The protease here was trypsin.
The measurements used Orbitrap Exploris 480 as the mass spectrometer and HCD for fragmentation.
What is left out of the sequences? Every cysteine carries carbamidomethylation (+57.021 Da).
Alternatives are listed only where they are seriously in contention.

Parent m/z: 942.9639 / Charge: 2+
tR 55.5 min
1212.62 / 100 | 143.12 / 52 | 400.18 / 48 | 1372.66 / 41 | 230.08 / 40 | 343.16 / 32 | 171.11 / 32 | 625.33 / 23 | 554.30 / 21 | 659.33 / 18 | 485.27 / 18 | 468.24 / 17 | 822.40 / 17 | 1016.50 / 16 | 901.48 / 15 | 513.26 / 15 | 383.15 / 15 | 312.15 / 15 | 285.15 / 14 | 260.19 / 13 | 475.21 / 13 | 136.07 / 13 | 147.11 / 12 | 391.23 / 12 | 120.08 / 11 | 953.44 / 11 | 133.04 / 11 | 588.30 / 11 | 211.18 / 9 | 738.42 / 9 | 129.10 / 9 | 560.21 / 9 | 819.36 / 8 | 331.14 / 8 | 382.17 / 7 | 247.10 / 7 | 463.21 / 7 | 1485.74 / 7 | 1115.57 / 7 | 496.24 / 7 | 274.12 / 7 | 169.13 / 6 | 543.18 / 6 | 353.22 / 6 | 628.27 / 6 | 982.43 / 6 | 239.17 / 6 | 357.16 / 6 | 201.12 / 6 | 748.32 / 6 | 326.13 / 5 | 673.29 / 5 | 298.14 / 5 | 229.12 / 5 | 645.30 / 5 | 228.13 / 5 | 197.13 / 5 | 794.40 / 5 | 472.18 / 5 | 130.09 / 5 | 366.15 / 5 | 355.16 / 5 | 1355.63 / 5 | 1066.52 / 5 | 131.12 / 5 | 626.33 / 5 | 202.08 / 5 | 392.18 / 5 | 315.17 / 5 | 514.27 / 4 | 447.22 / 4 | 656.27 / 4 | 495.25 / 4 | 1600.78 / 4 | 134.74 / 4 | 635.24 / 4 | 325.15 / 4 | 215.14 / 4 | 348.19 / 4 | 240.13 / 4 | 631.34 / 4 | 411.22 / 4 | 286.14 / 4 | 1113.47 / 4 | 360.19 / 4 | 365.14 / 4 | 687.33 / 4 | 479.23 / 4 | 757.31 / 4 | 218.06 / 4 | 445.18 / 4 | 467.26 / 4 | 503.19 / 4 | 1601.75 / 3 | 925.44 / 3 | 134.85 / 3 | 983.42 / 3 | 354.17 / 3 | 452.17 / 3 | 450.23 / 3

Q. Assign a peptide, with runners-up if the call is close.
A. GINDLCPVDYLAYMLK 0.99

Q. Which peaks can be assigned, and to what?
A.
147.11,y1 +K
260.19,y2 +L
391.23,y3 +M
554.30,y4 +Y
625.33,y5 +A
738.42,y6 +L
901.48,y7 +Y
1016.50,y8 +D
1115.57,y9 +V
1212.62,y10 +P
1372.66,y11 +C
1485.74,y12 +L
171.11,b2 +GI
285.15,b3 +N
400.18,b4 +D
513.26,b5 +L
673.29,b6 +C
129.10,y1-H2O
130.09,y1-NH3
1355.63,y11-NH3
382.17,b4-H2O
383.15,b4-NH3
495.25,b5-H2O
496.24,b5-NH3
656.27,b6-NH3
143.12,a2
485.27,a5
645.30,a6
169.13,int(PV-CO)
197.13,int(PV)
201.12,int(DL-CO)
202.08,int(ND-CO)
228.13,int(IN)
229.12,int(DL)
230.08,int(ND)
274.12,int(LC)
312.15,int(PVD)
343.16,int(IND)
348.19,int(YLA)
357.16,int(CPV)
366.15,int(AYM)
392.18,int(DYL)
463.21,int(DYLA)
475.21,int(PVDY)
479.23,int(LAYM)
503.19,int(NDLC)
588.30,int(PVDYL)
659.33,int(PVDYLA)
133.04,imm C(cam)
136.07,imm Y

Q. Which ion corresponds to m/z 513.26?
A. The ion observed at m/z 513.26 is b5. It represents the first 5 residues (GINDL), charge 1+.

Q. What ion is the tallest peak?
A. m/z 1212.62 is identified as y10, representing the last 10 residues (PVDYLAYMLK), charge 1+.

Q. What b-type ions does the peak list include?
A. b2, b3, b4, b5 and b6.

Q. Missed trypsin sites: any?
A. Zero.